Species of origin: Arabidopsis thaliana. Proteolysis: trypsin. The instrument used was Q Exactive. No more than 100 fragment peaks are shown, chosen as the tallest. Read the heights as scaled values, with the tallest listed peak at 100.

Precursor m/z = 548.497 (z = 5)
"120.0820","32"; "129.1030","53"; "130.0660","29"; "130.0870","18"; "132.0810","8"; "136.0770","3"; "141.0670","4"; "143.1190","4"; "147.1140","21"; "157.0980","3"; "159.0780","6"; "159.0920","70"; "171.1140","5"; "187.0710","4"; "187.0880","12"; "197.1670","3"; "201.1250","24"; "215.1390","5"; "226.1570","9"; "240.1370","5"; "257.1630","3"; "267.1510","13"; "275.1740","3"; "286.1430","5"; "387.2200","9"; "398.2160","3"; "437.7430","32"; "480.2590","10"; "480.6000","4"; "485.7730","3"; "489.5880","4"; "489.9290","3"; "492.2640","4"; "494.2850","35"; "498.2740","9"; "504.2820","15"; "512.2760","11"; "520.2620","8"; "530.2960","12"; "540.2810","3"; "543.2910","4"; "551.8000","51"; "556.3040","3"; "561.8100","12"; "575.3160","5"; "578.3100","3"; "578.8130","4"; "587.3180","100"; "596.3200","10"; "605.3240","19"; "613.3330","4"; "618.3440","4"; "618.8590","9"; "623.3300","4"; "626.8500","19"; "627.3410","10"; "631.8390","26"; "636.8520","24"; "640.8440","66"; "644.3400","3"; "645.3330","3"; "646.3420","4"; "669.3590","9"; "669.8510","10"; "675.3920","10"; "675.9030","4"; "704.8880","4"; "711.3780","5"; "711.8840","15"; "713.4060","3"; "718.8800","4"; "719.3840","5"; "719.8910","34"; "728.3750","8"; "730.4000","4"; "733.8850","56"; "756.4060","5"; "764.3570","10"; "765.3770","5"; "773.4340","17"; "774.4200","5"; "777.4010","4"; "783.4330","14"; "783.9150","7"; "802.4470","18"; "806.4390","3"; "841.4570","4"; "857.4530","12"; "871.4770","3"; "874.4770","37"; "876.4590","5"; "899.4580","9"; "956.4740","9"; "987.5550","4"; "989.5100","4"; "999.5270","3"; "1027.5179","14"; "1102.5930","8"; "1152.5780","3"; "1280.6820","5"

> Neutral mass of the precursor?
Taking the proton mass 1.00728 off the m/z and then multiplying by 5 gives 2737.449 Da.

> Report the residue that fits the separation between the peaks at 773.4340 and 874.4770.
The spacing comes out at 101.0430. That corresponds to threonine (T), residue mass 101.0477.

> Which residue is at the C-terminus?
Lysine (K)

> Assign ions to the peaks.
y1 +K = 147.1140, y2 +Q = 275.1740, y5 +PSA = 530.2960, y7 +SR = 773.4340, y7++ = 387.2200, y8 +T = 874.4770, y8++ = 437.7430, y9 +I = 987.5550, y9++ = 494.2850, y10 +D = 1102.5930, y10++ = 551.8000, y11++ +A = 587.3180, y12++ +V = 636.8520, b4 = 504.2820, b8++ = 512.2760, b9++ +V = 561.8100, b10++ +S = 605.3240, b11 +A = 1280.6820, b11++ = 640.8440, b12++ +W = 733.8850, b12+++ = 489.5880, b15++ +VAD = 876.4590, y1-H2O = 129.1030, y1-NH3 = 130.0870, y2-H2O = 257.1630, y7-NH3 = 756.4060, y8-NH3 = 857.4530, y9-NH3++ = 485.7730, y10-NH3++ = 543.2910, y11-H2O++ = 578.3100, b10-H2O++ = 596.3200, b11-H2O++ = 631.8390, b13-H2O++ = 774.4200, internal SA-H2O = 141.0670, internal VA-CO = 143.1190, internal SA = 159.0780, internal VA = 171.1140, internal AD = 187.0710, internal IT = 215.1390, internal VAD = 286.1430, internal ERPH = 520.2620, imm(F) = 120.0820, imm(W) = 159.0920, y11-H2O++ isotope = 578.8130

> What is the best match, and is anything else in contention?
KLFDERPHVSAWVADITSRPSAQK, 99%